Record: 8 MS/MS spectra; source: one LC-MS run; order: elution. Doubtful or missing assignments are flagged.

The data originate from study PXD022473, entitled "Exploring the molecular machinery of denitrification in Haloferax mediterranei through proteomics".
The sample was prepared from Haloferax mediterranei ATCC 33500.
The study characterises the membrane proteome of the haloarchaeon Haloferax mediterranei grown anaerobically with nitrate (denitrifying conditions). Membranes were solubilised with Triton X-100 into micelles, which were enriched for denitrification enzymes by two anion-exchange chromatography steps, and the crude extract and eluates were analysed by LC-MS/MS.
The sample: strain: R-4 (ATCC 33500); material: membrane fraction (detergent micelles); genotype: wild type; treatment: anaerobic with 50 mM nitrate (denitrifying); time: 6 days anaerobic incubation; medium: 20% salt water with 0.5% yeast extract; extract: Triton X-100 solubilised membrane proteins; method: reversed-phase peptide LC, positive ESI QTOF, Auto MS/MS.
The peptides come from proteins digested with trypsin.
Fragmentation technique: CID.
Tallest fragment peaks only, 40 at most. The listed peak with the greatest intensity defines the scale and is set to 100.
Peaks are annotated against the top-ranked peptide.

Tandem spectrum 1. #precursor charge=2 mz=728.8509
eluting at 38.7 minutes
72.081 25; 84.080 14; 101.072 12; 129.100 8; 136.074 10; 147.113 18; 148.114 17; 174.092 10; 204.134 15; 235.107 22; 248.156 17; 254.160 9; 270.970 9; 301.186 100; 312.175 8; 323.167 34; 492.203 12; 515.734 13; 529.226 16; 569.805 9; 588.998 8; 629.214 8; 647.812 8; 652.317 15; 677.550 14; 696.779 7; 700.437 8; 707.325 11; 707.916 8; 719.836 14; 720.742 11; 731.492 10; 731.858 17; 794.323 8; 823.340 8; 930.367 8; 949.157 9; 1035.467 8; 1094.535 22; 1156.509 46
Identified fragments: 72.081 (immonium V) | 84.080 (immonium K-NH3) | 101.072 (immonium Q) | 136.074 (immonium Y) | 147.113 (y1) | 204.134 (y2) | 235.107 (b2) | 301.186 (y3) | 492.203 (b4) | 629.214 (b5) | 719.836 (p-H2O(2+)) | 1094.535 (y10) | 1156.509 (b10)
ID: YAQEDETVVVPGK, carrying a sodium ion in place of a proton (+21.982 Da) at an undetermined site
Conf.: probable, 90%

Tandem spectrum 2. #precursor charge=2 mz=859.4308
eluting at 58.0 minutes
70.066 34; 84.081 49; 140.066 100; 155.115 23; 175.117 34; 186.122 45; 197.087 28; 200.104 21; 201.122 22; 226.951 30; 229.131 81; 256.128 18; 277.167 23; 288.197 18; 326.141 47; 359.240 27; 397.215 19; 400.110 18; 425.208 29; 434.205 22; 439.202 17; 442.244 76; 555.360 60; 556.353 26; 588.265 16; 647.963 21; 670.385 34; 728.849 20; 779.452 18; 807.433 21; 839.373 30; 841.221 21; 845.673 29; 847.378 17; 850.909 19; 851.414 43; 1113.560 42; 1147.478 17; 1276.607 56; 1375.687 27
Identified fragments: 70.066 (immonium P) | 175.117 (y1) | 229.131 (b2) | 326.141 (b3-NH3) | 359.240 (y3) | 425.208 (b4-NH3) | 442.244 (b4) | 555.360 (y5) | 670.385 (y6) | 850.909 (p-NH3(2+)) | 1113.560 (y10) | 1276.607 (y11) | 1375.687 (y12)
ID: GK(carb)NVYDDNVDPVALR
Conf.: favoured, 75%
Other possibilities: (carb)-GKNVYDDNVDPVALR - outside chance, 15%
Too few site-determining ions to place the modification firmly.

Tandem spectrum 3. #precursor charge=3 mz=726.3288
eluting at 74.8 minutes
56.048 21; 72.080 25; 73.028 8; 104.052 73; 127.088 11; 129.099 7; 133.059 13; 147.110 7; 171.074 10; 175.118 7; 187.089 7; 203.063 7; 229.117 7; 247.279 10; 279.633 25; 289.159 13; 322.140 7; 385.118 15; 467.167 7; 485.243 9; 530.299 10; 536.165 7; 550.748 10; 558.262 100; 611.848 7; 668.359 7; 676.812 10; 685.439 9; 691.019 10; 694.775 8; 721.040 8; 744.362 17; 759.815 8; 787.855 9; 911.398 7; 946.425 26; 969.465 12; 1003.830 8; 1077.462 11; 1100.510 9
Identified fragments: 72.080 (immonium V) | 104.052 (immonium M) | 175.118 (y1) | 279.633 (y5(2+)) | 289.159 (y2) | 485.243 (b8(2+)) | 530.299 (b5) | 550.748 (b9(2+)) | 558.262 (y5) | 744.362 (y7) | 946.425 (y9) | 969.465 (b8) | 1077.462 (y10) | 1100.510 (b9)
ID: TAVK(carb)SYFEMMDSSVPGDNR
Conf.: outside chance, 15%
Other possibilities: (carb)-TAVKSYFEMMDSSVPGDNR - outside chance, 15%; anything else - favoured, 70%
Too few site-determining ions to place the modification firmly.

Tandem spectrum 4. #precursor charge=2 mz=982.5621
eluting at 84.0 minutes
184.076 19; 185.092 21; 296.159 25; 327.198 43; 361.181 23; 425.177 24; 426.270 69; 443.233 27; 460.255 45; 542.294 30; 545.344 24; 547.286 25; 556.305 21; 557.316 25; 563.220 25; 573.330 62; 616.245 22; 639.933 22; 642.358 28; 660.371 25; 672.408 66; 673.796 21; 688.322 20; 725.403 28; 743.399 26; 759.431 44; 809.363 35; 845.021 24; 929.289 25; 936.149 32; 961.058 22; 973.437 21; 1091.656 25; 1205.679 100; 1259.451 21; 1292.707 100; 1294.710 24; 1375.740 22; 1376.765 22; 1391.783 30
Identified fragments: 327.198 (b3) | 361.181 (internal NVF) | 426.270 (b4) | 556.305 (b5-NH3) | 573.330 (b5) | 672.408 (b6) | 759.431 (b7) | 1205.679 (y11) | 1292.707 (y12) | 1375.740 (b13) | 1391.783 (y13)
ID: LVNVFVSPPPEPVTGKLK(carb)
Conf.: outside chance, 30%
Other possibilities: LVNVFVSPPPEPVTGK(carb)LK - outside chance, 10%; anything else - uncertain, 60%
Too few site-determining ions to place the modification firmly.

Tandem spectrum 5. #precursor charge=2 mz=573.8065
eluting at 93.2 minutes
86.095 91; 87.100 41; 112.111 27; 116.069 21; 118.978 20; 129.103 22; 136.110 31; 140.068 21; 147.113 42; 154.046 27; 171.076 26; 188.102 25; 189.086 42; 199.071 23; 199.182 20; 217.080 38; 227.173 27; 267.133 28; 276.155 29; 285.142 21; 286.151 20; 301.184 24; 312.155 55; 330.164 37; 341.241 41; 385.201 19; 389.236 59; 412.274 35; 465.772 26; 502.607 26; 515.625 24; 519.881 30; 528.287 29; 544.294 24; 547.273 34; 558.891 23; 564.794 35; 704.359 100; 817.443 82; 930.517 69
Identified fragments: 86.095 (immonium L/I) | 129.103 (y1-H2O) | 147.113 (y1) | 189.086 (a2) | 199.071 (b2-H2O) | 199.182 (internal LI-CO) | 217.080 (b2) | 227.173 (internal LI) | 276.155 (y2) | 312.155 (b3-H2O) | 330.164 (b3) | 389.236 (y3) | 465.772 (y7(2+)) | 564.794 (p-H2O(2+)) | 704.359 (y5) | 817.443 (y6) | 930.517 (y7)
ID: N(deam)TLIEWLEK
Conf.: secure, 98%
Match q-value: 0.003; Residues the ladder does not order: N1-T2, E5-W6

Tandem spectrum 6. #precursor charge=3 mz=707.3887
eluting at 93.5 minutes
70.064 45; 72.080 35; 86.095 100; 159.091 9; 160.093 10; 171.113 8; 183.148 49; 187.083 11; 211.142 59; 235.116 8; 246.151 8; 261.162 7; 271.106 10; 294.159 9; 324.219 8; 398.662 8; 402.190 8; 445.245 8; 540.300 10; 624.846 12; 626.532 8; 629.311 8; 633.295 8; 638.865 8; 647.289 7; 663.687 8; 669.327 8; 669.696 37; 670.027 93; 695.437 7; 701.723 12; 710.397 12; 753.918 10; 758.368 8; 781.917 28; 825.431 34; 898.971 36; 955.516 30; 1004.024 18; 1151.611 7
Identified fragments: 70.064 (immonium P) | 86.095 (immonium L/I) | 171.113 (internal GL) | 183.148 (a2) | 211.142 (b2) | 261.162 (internal IF) | 445.245 (internal PIFS) | 624.846 (y11(2+)) | 669.696 (y19(3+)) | 701.723 (p-NH3(3+)) | 781.917 (y15(2+)) | 825.431 (y16(2+)) | 898.971 (y17(2+)) | 955.516 (y18(2+)) | 1004.024 (y19(2+)) | 1151.611 (y10)
ID: LPIFSGSGLPHN(deam)DLALQIAR
Conf.: uncertain, 50%
Other possibilities: LPIFSGSGLPHNDLALQ(deam)IAR - outside chance, 30%; anything else - outside chance, 20%
Too few site-determining ions to place the modification firmly.

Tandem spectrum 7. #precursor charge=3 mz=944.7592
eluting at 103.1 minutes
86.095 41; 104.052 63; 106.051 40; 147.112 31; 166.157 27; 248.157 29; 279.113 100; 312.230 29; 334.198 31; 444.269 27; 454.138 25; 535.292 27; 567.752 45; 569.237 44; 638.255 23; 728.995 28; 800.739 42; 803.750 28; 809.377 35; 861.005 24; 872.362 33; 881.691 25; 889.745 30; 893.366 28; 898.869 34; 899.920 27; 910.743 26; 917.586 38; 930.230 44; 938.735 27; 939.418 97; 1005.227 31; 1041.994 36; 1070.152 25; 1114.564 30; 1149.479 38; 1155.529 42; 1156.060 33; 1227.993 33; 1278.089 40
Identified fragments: 86.095 (immonium L/I) | 104.052 (immonium M) | 147.112 (y1) | 248.157 (y2) | 279.113 (b2) | 535.292 (y5) | 938.735 (p-H2O(3+)) | 1041.994 (y20(2+)) | 1155.529 (y22(2+))
ID: MFEDNIAGLVVTPEDDDGEVLGVMTK plus a calcium ion in place of two protons (+37.947 Da), site not determined
Conf.: outside chance, 25%
Other possibilities: anything else - favoured, 75%

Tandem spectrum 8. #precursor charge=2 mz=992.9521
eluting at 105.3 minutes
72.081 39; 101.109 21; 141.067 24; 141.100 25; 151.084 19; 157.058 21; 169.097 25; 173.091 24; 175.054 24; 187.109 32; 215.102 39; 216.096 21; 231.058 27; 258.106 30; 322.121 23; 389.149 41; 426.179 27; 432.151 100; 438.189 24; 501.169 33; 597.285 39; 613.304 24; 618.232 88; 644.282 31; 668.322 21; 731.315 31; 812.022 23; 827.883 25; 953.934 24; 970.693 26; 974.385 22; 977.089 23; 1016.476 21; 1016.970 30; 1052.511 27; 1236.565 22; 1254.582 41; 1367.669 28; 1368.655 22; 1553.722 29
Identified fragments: 72.081 (immonium V) | 175.054 (b1) | 215.102 (internal DV) | 258.106 (internal EQ) | 432.151 (b3) | 597.285 (y5) | 618.232 (b4) | 668.322 (y6) | 731.315 (b5) | 1052.511 (y10) | 1236.565 (y12-H2O) | 1254.582 (y12) | 1367.669 (y13) | 1553.722 (y14)
ID: (carb)-MEQWLSDGIDVAGETYK
Conf.: uncertain, 40%
Other possibilities: anything else - uncertain, 60%